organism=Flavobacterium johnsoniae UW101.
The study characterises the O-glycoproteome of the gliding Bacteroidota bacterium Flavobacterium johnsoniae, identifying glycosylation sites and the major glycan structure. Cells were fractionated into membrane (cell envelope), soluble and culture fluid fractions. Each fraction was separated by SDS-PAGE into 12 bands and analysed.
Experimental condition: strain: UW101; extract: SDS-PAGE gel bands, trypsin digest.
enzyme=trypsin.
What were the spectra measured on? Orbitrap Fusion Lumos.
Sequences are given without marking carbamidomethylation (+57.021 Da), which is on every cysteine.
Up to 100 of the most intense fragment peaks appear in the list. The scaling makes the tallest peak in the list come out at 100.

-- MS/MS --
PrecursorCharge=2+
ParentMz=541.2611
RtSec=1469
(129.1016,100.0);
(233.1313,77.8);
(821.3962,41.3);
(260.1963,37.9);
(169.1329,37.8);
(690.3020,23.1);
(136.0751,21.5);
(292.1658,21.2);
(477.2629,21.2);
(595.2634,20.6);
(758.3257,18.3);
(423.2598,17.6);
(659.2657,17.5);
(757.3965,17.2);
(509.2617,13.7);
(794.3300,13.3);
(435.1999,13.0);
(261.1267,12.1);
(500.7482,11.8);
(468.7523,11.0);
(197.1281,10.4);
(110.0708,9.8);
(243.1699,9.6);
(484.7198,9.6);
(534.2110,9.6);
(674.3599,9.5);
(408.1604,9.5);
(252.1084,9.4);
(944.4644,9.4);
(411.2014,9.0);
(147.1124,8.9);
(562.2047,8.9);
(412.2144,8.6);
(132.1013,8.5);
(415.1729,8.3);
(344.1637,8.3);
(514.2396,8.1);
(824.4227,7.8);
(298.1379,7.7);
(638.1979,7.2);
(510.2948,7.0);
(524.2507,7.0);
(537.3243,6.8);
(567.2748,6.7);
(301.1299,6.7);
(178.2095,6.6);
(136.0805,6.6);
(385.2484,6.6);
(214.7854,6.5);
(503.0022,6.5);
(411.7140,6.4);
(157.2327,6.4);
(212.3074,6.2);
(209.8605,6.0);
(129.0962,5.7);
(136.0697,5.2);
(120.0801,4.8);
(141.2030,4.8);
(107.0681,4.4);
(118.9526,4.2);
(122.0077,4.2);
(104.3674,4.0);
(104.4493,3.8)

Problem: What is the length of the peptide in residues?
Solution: Its length is 8 residues.

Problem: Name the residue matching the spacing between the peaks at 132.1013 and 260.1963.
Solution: A difference of 128.0950 is observed; it matches lysine (K), residue mass 128.0950.

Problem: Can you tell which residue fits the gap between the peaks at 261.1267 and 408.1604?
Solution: Gap 147.0337: methionine (M) with oxidation, residue mass 147.0354.

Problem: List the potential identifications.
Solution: M[Oxidation]LM[Oxidation]NHYKL, very high, 99%

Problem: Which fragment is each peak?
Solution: 110.0708 -> imm(H), 132.1013 -> y1, 136.0751 -> imm(Y), 197.1281 -> b2-CH4SO, 233.1313 -> a2, 243.1699 -> y2-NH3, 260.1963 -> y2, 261.1267 -> b2, 344.1637 -> b3-CH4SO, 408.1604 -> b3, 411.2014 -> y6++, 415.1729 -> NHY internal, 423.2598 -> y3, 509.2617 -> p-CH4SO++, 562.2047 -> M[Oxidation]NHY internal, 595.2634 -> b5-CH4SO, 659.2657 -> b5, 674.3599 -> y5, 757.3965 -> y6-CH4SO, 758.3257 -> b6-CH4SO, 821.3962 -> y6